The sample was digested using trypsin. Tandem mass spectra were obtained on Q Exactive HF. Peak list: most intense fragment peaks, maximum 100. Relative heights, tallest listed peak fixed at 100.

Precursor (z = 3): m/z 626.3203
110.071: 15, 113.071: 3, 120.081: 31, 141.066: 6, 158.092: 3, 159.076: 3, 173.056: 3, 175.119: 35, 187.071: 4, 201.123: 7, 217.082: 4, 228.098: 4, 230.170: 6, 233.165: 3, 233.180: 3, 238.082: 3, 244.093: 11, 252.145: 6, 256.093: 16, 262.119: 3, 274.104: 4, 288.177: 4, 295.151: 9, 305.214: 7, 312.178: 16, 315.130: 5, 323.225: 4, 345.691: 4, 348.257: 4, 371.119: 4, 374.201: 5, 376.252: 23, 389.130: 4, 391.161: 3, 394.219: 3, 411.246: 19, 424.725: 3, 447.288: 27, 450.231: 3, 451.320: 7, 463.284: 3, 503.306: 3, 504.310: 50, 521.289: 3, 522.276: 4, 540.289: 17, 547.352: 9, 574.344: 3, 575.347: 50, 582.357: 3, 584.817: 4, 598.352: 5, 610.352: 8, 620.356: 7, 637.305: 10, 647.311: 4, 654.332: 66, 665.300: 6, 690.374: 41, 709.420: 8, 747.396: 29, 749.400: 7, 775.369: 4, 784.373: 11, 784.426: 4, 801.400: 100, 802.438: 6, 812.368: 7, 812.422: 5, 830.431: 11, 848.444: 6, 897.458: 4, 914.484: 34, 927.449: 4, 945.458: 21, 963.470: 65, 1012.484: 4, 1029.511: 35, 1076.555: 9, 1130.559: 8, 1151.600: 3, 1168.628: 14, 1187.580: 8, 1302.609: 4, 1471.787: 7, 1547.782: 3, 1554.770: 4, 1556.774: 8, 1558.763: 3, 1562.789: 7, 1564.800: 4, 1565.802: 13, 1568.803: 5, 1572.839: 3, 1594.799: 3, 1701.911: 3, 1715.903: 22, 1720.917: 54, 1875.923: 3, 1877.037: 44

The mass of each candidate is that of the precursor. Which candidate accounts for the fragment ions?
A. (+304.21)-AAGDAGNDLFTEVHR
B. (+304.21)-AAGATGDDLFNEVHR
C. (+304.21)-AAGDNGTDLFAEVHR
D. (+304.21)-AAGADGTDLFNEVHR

(+304.21)-AAGADGTDLFNEVHR, listed as D. A count of matched b and y ions gives 12 for A, 17 for B, 8 for C and 20 for D.

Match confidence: secure
What each peak is:
110.071: immonium H
120.081: immonium F
141.066: int. GT-H2O
158.092: y1-NH3+
159.076: int. GT
173.056: int. DG
175.119: y1+
187.071: int. AD
217.082: int. TD
244.093: int. NE
256.093: int. DGT-H2O
262.119: int. FN
274.104: int. DGT
295.151: y2-NH3+
305.214: cleaved tag
312.178: y2+
315.130: int. AGAD
348.257: a1+
376.252: b1+
389.130: int. DGTD
391.161: int. FNE
394.219: y3-NH3+
411.246: y3+
447.288: b2+
504.310: b3+
522.276: y4-H2O+
540.289: y4+
547.352: a4+
575.347: b4+
637.305: y5-NH3+
654.332: y5+
690.374: b5+
747.396: b6+
784.373: y6-NH3+
801.400: y6+
830.431: b7-H2O+
848.444: b7+
897.458: y7-NH3+
914.484: y7+
945.458: b8-H2O+
963.470: b8+
1012.484: y8-NH3+
1029.511: y8+
1076.555: b9+
1130.559: y9+
1187.580: y10+
1302.609: y11+